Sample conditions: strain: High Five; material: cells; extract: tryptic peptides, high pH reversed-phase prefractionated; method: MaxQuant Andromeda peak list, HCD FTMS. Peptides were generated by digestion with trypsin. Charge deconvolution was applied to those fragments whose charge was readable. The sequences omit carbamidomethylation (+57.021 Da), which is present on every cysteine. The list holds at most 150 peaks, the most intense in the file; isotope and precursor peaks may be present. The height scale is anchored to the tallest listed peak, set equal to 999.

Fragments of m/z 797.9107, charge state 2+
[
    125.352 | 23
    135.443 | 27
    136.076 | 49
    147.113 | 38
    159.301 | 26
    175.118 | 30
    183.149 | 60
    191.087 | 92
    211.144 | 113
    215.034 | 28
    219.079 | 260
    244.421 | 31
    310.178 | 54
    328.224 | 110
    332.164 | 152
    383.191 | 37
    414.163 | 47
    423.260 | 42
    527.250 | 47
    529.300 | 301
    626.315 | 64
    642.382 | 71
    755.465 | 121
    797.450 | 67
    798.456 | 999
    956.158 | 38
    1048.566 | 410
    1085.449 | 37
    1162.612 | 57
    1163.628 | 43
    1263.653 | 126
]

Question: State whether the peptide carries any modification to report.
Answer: Yes. To report: oxidation on M1.

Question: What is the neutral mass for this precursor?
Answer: 1593.807 Da, obtained as 2 × (m/z − 1.00728).

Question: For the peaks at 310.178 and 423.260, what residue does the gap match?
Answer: The interval measures 113.082 and matches leucine or isoleucine (L/I), residue mass 113.084.

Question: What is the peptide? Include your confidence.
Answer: M[+15.9949]ALTNPSNDLVLYK
P(correct): 0.99

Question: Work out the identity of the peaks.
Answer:
- Imm-Y, 136.076
- y1, 147.113
- a2, 191.087
- b2, 219.079
- y2, 310.178
- b3, 332.164
- internal-PSND, 414.163
- y3, 423.260
- internal-PSNDLV, 626.315
- y9, 1048.566
- y10, 1162.612
- y11, 1263.653

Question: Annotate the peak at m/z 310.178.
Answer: That's y2 at m/z 310.178, in other words the last 2 residues (YK), charge 1+.

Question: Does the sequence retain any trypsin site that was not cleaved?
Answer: Missed cleavages: none.

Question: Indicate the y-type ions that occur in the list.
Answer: y1, y2, y3, y9, y10 and y11.

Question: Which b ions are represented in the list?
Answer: b2 and b3.